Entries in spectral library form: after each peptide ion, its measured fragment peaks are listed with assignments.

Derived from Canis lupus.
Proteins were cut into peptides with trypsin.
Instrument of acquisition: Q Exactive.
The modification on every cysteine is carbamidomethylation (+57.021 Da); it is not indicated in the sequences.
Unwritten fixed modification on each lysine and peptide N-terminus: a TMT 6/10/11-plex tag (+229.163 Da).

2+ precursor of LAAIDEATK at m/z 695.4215
101.071 3
102.055 8 immonium E
110.071 38
112.087 5
116.016 3
119.081 4
120.081 41
132.011 4
133.043 11
136.076 13
159.092 4
173.150 6
175.119 15
175.157 5
186.153 4
188.160 6
199.108 7
227.102 11
229.167 3
230.171 100 cleaved tag
248.181 23
262.152 7
315.260 13 a1
343.255 19 b1
356.146 4
376.276 33 y1
414.292 15 b2
416.250 9
434.259 3
473.333 6
477.325 7 y2
485.329 17 b3
491.303 17
538.330 15
548.365 6 y3
549.288 14
558.346 5
598.417 5 b4
606.858 3
611.372 5
627.834 7
628.328 4
638.372 13
641.831 11
677.404 11 y4
686.412 3 precursor-H2O++
713.439 11 b5
729.380 6
754.879 9
792.433 8 y5
798.396 4
830.426 6
842.484 5 b6
867.927 3
905.517 4 y6
919.525 4
976.552 6 y7
977.522 3
1047.593 8 y8
1075.661 5
1160.682 3
1231.708 3
1232.715 11
1235.719 9
Estimated confidence: 0.99